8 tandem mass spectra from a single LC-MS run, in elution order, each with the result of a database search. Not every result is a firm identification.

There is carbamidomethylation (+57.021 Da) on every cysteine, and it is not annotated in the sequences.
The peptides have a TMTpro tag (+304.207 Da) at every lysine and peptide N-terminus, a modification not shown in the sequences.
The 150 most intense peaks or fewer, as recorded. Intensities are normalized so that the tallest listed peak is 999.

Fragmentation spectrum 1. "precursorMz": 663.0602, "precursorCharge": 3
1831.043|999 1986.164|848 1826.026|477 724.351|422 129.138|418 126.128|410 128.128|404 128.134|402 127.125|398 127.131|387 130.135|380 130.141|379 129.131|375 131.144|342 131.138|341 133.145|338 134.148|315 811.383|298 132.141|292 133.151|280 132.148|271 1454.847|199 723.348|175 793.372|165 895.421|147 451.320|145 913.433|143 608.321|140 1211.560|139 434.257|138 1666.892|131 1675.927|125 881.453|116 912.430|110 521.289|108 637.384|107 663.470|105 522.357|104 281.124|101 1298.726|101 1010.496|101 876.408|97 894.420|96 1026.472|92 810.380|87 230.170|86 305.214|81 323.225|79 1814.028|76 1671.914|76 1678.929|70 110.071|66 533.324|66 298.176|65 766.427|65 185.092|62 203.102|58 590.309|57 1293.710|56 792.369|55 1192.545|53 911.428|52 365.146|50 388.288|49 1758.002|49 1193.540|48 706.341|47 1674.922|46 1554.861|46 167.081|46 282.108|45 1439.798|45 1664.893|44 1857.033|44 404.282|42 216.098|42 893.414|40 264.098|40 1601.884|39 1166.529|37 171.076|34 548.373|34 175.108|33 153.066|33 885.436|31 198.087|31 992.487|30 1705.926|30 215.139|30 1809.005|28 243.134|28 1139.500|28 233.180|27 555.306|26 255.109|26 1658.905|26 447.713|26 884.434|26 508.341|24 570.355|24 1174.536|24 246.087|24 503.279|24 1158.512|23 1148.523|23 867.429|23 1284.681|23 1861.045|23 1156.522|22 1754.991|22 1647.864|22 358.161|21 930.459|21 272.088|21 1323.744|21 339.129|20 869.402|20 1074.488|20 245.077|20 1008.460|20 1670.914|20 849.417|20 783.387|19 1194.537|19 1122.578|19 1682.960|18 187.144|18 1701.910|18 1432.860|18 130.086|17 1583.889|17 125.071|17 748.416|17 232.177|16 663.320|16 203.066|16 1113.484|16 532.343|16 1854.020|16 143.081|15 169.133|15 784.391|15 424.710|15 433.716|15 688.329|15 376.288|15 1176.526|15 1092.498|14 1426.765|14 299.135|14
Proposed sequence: unidentified
Precursor neutral mass: 1986.159 Da

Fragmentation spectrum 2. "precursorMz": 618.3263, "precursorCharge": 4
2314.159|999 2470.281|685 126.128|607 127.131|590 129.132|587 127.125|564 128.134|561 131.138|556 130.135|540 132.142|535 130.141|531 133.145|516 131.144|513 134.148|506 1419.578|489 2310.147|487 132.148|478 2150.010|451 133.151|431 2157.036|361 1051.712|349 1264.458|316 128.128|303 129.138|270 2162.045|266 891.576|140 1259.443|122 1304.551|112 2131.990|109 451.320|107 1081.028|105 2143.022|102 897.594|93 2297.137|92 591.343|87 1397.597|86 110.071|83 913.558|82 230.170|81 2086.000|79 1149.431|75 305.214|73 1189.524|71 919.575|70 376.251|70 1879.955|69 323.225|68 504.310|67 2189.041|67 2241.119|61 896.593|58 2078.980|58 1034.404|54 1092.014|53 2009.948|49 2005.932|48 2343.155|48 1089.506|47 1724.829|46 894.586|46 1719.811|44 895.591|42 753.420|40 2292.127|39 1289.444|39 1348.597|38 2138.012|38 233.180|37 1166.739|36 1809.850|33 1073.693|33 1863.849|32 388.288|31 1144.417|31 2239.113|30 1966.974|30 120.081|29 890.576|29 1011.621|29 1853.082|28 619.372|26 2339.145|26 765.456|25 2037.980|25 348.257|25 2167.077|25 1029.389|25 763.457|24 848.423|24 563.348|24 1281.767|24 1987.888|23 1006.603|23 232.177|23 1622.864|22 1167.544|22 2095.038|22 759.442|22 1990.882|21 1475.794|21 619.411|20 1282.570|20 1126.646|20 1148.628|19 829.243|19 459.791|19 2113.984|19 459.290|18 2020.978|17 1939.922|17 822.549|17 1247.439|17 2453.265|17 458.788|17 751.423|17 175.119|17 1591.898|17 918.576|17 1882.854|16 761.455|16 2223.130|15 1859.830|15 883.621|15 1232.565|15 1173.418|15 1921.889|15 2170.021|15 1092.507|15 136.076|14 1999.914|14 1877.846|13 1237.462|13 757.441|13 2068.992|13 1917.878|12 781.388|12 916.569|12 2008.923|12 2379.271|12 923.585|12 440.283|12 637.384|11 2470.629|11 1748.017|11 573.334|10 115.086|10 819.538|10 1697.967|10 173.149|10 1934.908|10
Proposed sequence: AQSPCFGDDDPAKK plus a sodium ion in place of a proton (+21.982 Da), site not determined
Conf.: fairly confident, 90%
Species: Rattus norvegicus
Precursor neutral mass: 2469.276 Da
Matched peaks:
2470.281 parent
126.128 reporter ion
127.131 reporter ion
129.132 reporter ion
127.125 reporter ion
128.134 reporter ion
131.138 reporter ion
130.135 reporter ion
132.142 reporter ion
130.141 reporter ion
133.145 reporter ion
131.144 reporter ion
134.148 reporter ion
1419.578 b10
132.148 reporter ion
133.151 reporter ion
1051.712 y4
128.128 reporter ion
129.138 reporter ion
1304.551 b9
451.320 y1
591.343 b3
305.214 cleaved tag
1189.524 b8
376.251 b1
1879.955 y11
504.310 b2
1166.739 y5
1966.974 y12
120.081 F immonium
348.257 a1
848.423 b5
563.348 a3
1281.767 y6
1622.864 y9
2095.038 y13
1475.794 y8
883.621 y2
573.334 b3-H2O

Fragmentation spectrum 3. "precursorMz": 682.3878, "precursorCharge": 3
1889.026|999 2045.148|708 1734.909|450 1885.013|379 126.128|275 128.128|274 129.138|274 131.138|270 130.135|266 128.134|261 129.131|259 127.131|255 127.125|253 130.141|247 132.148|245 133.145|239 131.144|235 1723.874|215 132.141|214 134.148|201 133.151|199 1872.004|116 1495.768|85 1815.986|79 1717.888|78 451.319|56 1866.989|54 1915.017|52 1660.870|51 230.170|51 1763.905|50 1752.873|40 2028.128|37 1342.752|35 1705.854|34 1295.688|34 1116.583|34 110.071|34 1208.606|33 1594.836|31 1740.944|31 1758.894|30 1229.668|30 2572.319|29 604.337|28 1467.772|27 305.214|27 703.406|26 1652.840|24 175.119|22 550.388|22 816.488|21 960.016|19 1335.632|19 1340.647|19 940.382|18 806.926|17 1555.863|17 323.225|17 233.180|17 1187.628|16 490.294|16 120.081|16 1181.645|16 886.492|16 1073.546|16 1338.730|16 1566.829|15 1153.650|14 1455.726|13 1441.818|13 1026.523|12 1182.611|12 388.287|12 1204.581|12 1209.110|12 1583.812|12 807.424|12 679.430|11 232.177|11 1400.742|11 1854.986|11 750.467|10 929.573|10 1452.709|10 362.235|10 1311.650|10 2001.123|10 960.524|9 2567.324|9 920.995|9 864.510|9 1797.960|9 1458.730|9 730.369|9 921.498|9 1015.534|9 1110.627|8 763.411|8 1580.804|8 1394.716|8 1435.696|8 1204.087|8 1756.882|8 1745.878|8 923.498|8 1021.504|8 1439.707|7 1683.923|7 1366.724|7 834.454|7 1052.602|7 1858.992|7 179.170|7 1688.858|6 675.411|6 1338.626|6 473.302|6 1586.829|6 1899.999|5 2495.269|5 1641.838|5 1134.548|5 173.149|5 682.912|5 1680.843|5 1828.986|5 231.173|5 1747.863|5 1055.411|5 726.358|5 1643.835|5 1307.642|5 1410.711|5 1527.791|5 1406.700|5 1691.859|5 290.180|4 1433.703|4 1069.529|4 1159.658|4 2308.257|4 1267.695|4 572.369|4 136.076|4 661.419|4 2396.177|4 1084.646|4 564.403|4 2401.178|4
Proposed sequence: GQNVLLTENAEVK and a sodium ion in place of a proton (+21.982 Da), position not fixed by the fragments
Conf.: tentative, 40%
Precursor neutral mass: 2044.142 Da
Matched peaks:
2045.148 parent
126.128 reporter ion
128.128 reporter ion
129.138 reporter ion
131.138 reporter ion
130.135 reporter ion
128.134 reporter ion
129.131 reporter ion
127.131 reporter ion
127.125 reporter ion
130.141 reporter ion
132.148 reporter ion
133.145 reporter ion
131.144 reporter ion
132.141 reporter ion
134.148 reporter ion
133.151 reporter ion
1495.768 b11
451.319 y1
1342.752 y9
1295.688 b9
1116.583 y7
1594.836 b12
1229.668 y8
604.337 b3
1467.772 a11
305.214 cleaved tag
703.406 b4
550.388 y2
816.488 b5
1555.863 y11
490.294 b2
1181.645 b8
1338.730 a10
1153.650 a8
1441.818 y10
679.430 y3
750.467 y4
929.573 b6
362.235 b1
864.510 y5
1015.534 y6
1683.923 y12
1366.724 b10
675.411 a4
1267.695 a9
661.419 y3-H2O

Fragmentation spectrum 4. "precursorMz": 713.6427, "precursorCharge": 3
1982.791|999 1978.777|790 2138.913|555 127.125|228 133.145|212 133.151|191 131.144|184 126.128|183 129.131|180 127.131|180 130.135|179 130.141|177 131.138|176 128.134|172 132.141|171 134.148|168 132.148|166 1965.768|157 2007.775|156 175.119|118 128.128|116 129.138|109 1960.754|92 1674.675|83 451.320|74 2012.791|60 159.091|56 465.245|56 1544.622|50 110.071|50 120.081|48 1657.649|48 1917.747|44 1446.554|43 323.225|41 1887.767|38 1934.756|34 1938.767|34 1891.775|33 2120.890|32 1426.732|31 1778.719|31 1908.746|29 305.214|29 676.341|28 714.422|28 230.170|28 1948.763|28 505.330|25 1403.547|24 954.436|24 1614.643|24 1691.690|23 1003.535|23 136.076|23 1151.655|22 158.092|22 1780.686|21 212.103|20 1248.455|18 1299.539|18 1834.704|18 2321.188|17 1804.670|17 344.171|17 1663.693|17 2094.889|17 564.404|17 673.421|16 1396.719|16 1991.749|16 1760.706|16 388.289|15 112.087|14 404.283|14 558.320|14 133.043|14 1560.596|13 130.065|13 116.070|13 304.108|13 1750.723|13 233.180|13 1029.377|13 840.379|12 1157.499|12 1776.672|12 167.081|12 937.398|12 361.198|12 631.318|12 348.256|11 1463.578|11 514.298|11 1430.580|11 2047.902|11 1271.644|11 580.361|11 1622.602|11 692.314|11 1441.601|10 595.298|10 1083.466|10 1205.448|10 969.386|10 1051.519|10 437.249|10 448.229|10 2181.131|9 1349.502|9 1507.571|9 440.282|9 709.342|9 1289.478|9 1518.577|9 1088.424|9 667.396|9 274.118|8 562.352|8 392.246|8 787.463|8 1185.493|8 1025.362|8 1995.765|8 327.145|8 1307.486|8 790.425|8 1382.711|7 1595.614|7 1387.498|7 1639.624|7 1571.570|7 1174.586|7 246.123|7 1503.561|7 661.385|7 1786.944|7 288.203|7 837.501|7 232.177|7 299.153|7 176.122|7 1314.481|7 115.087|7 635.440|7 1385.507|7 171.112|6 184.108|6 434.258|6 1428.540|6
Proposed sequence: CPNPTCENMNFSWR with a sodium ion in place of a proton (+21.982 Da) (unlocalised)
Conf.: fairly confident, 90%
Precursor neutral mass: 2137.906 Da
Matched peaks:
2138.913 parent
127.125 reporter ion
133.145 reporter ion
133.151 reporter ion
131.144 reporter ion
126.128 reporter ion
129.131 reporter ion
127.131 reporter ion
130.135 reporter ion
130.141 reporter ion
131.138 reporter ion
128.134 reporter ion
132.141 reporter ion
134.148 reporter ion
132.148 reporter ion
175.119 y1
128.128 reporter ion
129.138 reporter ion
1674.675 y13
159.091 W immonium
465.245 b1
1544.622 b10
120.081 F immonium
1657.649 y13-NH3
1446.554 y11-NH3
1778.719 b12
305.214 cleaved tag
676.341 b3
1691.690 b11
158.092 y1-NH3
1248.455 y9-NH3
1299.539 b8
344.171 y2-NH3
1663.693 a11
1760.706 b12-H2O
112.087 R-NH3 immonium
133.043 C(cam) immonium
1560.596 y12-NH3
1750.723 a12
840.379 y6
1157.499 a7
937.398 y7-NH3
361.198 y2
1463.578 y11
1430.580 b9
692.314 y5-NH3
595.298 y4
437.249 a1
448.229 y3
1349.502 y10-NH3
709.342 y5
1088.424 y8-NH3
1185.493 b7
176.122 y1 13C

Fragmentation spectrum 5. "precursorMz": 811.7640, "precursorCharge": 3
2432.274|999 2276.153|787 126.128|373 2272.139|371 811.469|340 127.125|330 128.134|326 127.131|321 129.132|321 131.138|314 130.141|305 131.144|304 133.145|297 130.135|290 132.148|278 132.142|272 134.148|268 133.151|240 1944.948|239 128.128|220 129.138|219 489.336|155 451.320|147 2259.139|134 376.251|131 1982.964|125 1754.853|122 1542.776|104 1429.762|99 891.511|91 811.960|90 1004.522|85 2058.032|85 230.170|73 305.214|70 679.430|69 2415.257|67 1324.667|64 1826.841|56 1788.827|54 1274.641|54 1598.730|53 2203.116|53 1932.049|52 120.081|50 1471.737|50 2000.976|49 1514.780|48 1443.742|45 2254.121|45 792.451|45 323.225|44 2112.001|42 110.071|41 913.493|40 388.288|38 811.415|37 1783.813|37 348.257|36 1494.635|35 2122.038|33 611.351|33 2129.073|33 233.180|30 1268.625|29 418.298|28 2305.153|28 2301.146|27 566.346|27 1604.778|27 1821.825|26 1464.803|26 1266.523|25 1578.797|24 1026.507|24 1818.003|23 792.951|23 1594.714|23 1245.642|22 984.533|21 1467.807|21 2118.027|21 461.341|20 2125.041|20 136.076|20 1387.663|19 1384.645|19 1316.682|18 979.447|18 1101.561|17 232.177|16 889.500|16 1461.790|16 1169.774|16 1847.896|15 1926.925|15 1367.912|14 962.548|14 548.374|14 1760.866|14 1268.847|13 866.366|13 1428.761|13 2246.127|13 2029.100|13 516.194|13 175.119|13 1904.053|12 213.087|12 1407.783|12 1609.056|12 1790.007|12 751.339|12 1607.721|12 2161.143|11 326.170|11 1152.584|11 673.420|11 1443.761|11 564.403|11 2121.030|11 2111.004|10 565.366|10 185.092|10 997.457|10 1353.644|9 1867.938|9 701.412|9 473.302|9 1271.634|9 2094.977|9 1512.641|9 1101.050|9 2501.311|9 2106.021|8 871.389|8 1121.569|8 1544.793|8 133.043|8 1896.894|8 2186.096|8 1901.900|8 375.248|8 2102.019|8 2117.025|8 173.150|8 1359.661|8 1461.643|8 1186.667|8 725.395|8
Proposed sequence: none found
Precursor neutral mass: 2432.270 Da

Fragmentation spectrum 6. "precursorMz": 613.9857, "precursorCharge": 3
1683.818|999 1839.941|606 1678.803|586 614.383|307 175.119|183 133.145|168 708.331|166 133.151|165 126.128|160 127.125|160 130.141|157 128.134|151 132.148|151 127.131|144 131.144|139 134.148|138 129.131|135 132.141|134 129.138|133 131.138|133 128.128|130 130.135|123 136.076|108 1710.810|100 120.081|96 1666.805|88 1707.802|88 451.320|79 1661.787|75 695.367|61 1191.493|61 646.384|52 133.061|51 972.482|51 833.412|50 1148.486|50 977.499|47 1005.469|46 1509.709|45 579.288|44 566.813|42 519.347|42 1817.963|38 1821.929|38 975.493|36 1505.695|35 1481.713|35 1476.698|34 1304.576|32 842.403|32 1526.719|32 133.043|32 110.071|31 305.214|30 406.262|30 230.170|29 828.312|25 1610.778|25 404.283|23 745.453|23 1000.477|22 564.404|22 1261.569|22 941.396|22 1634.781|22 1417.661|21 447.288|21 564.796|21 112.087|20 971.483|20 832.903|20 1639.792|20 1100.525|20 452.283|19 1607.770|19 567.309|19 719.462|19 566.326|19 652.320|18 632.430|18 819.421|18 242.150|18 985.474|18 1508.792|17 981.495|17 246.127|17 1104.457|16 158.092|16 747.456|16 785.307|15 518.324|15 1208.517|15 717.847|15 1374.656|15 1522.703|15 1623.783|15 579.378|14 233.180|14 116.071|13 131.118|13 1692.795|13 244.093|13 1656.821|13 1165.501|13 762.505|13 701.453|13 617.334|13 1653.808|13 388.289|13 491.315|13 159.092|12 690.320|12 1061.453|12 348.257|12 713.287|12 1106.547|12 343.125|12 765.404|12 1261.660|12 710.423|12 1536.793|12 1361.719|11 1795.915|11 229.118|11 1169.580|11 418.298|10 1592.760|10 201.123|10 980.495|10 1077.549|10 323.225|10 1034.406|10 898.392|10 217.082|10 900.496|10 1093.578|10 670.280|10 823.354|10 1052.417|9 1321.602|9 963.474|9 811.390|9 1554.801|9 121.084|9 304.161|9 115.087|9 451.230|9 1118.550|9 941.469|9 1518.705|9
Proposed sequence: TIISYIDEQFER and a sodium ion in place of a proton (+21.982 Da), position not fixed by the fragments
Conf.: fairly confident, 90%
Precursor neutral mass: 1838.935 Da
Matched peaks:
1839.941 parent
175.119 y1
133.145 reporter ion
708.331 y5
133.151 reporter ion
126.128 reporter ion
127.125 reporter ion
130.141 reporter ion
128.134 reporter ion
132.148 reporter ion
127.131 reporter ion
131.144 reporter ion
134.148 reporter ion
129.131 reporter ion
132.141 reporter ion
129.138 reporter ion
131.138 reporter ion
128.128 reporter ion
130.135 reporter ion
136.076 Y immonium
120.081 F immonium
1191.493 y9-NH3
579.288 y4
519.347 b2
1304.576 y10-NH3
305.214 cleaved tag
406.262 b1
828.312 y6-NH3
941.396 y7-NH3
1417.661 y11-NH3
112.087 R-NH3 immonium
719.462 b4
632.430 b3
1508.792 a10
1104.457 y8-NH3
158.092 y1-NH3
1208.517 y9
717.847 y11^2
701.453 b4-H2O
690.320 y5-H2O
1261.660 b8
1536.793 b10
1321.602 y10
121.084 F immonium 13C
304.161 y2
451.230 y3

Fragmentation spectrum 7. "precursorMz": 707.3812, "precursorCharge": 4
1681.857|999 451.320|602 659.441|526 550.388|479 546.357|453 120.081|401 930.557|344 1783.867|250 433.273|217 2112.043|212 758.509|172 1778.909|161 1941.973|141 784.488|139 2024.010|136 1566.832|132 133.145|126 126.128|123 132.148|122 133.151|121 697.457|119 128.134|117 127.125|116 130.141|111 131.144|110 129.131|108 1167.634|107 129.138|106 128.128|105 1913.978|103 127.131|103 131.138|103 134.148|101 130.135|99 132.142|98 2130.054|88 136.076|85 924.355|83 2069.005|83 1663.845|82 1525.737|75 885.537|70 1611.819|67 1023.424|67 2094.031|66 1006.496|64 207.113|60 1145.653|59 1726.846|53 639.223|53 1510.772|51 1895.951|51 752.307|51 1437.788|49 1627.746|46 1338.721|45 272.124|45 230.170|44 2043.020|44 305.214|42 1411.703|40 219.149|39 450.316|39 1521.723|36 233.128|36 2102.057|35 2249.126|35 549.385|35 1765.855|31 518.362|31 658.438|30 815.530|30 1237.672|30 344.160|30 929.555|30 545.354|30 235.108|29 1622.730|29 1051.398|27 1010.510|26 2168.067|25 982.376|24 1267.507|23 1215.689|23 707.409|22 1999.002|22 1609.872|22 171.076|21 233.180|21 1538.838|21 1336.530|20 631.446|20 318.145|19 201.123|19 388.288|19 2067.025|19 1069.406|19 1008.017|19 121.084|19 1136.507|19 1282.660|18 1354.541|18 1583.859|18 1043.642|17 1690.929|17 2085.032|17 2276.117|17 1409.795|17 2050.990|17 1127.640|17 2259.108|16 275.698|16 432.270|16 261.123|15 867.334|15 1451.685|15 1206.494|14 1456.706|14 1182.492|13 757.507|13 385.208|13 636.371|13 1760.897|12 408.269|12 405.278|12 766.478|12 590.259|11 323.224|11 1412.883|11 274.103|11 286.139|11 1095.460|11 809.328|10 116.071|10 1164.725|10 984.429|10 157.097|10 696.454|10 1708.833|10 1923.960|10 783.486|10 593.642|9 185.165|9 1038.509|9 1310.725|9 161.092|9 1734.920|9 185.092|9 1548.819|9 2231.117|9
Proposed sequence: QILVGDIGDTVEDPYTSFVK with a sodium ion in place of a proton (+21.982 Da) (unlocalised)
Conf.: fairly confident, 90%
Species: Rattus norvegicus
Precursor neutral mass: 2825.496 Da
Matched peaks:
1681.857 b13
451.320 y1
659.441 b3
550.388 y2
546.357 b2
120.081 F immonium
930.557 b6
1783.867 y13
433.273 b1
2112.043 b17-H2O
758.509 b4
1778.909 b14
1941.973 b15
784.488 y4
133.145 reporter ion
126.128 reporter ion
132.148 reporter ion
133.151 reporter ion
697.457 y3
128.134 reporter ion
127.125 reporter ion
130.141 reporter ion
131.144 reporter ion
129.131 reporter ion
129.138 reporter ion
128.128 reporter ion
1913.978 a15
127.131 reporter ion
131.138 reporter ion
134.148 reporter ion
130.135 reporter ion
132.142 reporter ion
2130.054 b17
136.076 Y immonium
2069.005 y16
1663.845 b13-H2O
885.537 y5
1611.819 y11
1006.496 y15^2
207.113 internal SF-CO
1145.653 y7
1726.846 y12
1510.772 y10
272.124 internal VGD
2043.020 b16
305.214 cleaved tag
1411.703 y9
233.128 internal PY-CO
2102.057 a17
1765.855 y13-H2O
518.362 a2
815.530 b5
235.108 internal SF
2168.067 y17
1215.689 b9
631.446 a3
201.123 internal TV
121.084 F immonium 13C
1282.660 y8
1043.642 b7
2050.990 y16-H2O
1127.640 y7-H2O
2259.108 b18-H2O
275.698 y2^2
261.123 internal PY
385.208 internal LVGD
1760.897 b14-H2O
405.278 a1
766.478 y4-H2O
274.103 internal GDT
286.139 internal GDI
157.097 internal VG
1708.833 y12-H2O
1923.960 b15-H2O

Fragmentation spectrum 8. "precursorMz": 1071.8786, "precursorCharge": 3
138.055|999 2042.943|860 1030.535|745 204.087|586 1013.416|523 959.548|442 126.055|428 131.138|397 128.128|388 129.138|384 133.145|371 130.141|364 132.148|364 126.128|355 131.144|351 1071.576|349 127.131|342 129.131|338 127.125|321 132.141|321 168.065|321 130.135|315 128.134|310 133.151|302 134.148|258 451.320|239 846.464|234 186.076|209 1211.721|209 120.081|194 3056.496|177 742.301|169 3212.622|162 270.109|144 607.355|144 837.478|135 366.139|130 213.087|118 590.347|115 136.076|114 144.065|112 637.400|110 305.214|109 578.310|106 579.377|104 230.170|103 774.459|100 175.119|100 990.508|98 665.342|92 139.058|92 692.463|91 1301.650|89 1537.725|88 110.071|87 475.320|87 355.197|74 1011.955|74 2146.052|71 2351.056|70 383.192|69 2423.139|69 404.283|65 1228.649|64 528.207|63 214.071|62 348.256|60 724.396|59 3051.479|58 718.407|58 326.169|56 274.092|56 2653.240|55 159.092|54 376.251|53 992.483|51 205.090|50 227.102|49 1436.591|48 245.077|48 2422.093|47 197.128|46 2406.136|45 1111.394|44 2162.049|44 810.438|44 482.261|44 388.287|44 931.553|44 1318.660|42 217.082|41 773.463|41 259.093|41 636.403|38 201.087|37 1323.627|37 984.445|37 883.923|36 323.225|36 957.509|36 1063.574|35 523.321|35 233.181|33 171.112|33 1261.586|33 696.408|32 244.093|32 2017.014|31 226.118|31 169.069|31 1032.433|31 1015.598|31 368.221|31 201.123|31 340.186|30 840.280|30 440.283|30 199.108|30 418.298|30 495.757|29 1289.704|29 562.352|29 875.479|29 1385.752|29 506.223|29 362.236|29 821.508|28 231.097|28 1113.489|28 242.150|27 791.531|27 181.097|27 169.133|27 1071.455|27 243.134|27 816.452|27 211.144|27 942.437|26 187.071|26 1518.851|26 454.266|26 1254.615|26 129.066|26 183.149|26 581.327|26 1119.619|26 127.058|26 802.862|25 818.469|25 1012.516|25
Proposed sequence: ASDSPIDLFCGDFVGDISEAVIQK and a sodium ion in place of a proton (+21.982 Da), position not fixed by the fragments
Conf.: tentative, 40%
Precursor neutral mass: 3212.614 Da
Matched peaks:
131.138 reporter ion
128.128 reporter ion
129.138 reporter ion
133.145 reporter ion
130.141 reporter ion
132.148 reporter ion
126.128 reporter ion
131.144 reporter ion
127.131 reporter ion
129.131 reporter ion
127.125 reporter ion
132.141 reporter ion
130.135 reporter ion
128.134 reporter ion
133.151 reporter ion
134.148 reporter ion
451.320 y1
120.081 F immonium
305.214 cleaved tag
578.310 b3
579.377 y2
990.508 b7
665.342 b4
692.463 y3
348.256 a1
376.251 b1
1318.660 y21^2
562.352 y2-NH3
875.479 b6
1385.752 y10
791.531 y4
816.452 y12^2

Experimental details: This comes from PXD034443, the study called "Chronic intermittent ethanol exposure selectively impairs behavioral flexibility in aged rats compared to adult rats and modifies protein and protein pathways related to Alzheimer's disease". Taxon: Rattus norvegicus. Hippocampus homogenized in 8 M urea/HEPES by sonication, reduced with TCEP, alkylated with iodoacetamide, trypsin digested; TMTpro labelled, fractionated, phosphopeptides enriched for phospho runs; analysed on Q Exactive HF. Conditions of this sample: material: hippocampus; time: young adult (8 weeks old at start); tmt mix: ethanol gavage and water gavage rats; fraction: 24. Proteins were subjected to digestion with trypsin. The mass spectrometer was Q Exactive HF.